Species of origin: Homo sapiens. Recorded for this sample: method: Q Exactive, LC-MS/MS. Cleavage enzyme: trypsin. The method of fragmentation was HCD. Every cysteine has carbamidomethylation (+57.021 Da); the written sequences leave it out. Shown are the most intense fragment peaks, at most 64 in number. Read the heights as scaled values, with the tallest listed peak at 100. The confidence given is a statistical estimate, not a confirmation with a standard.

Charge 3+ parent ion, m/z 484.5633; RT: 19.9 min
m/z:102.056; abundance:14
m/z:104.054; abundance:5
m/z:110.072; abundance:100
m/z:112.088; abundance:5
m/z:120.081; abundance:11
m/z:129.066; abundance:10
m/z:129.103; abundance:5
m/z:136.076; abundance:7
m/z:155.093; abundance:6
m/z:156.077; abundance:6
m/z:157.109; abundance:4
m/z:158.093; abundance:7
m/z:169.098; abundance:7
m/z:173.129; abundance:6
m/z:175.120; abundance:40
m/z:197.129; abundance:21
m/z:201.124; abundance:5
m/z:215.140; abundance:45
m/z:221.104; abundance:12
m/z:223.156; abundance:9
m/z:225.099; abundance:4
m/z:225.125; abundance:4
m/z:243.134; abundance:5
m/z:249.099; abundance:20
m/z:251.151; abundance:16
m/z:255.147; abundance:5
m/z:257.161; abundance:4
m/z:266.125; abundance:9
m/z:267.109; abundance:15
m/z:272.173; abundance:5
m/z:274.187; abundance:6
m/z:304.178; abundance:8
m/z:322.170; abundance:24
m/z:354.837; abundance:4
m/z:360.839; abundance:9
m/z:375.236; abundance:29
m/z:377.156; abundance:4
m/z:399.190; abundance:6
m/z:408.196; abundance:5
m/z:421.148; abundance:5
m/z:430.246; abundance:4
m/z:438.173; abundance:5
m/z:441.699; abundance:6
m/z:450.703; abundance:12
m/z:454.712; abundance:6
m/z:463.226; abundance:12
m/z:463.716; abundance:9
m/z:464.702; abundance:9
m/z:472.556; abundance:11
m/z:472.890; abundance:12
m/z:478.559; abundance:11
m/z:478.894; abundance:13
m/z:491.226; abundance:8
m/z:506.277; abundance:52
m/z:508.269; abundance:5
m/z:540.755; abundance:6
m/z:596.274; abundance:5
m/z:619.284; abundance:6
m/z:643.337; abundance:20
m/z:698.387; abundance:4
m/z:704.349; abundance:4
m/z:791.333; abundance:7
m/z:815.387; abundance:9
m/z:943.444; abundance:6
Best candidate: EIEHQGN[Deamidated]HMTVR
Confidence: 99%
PTMs: deamidation on N7; Elemental formula: C59H94N20O21S; Precursor error: +4.0 ppm; Organism: Homo sapiens; Neutral mass: 1450.668 Da; Residues whose order the peaks leave open: E1-I2, G6-N7
What each peak is: y1 (175.12); y2 (274.19); y3 (375.24); y4 (506.28); y5 (643.34); y5++ (322.17); y7 (815.39); y7++ (408.20); y8 (943.44); y9++ (540.76); y9+++ (360.84); b2 (243.13); y1-H2O (157.11); y1-NH3 (158.09); y2-NH3 (257.16); y7-H2O++ (399.19); y8-NH3++ (463.72); y10-H2O++ (596.27); b2-H2O (225.13); b4-H2O (491.23); b5-H2O (619.28); b7-H2O (791.33); b8-H2O++ (464.70); a1 (102.06); a2 (215.14); p-H2O+++ (478.56); int TV-CO (173.13); int TV (201.12); int EH-H2O (249.10); int HQ (266.13); int EH (267.11); int HQGN[Deamidated] (438.17); immonium M (104.05); immonium H (110.07); immonium R-NH3 (112.09); p-H2O+++ 13C (478.89)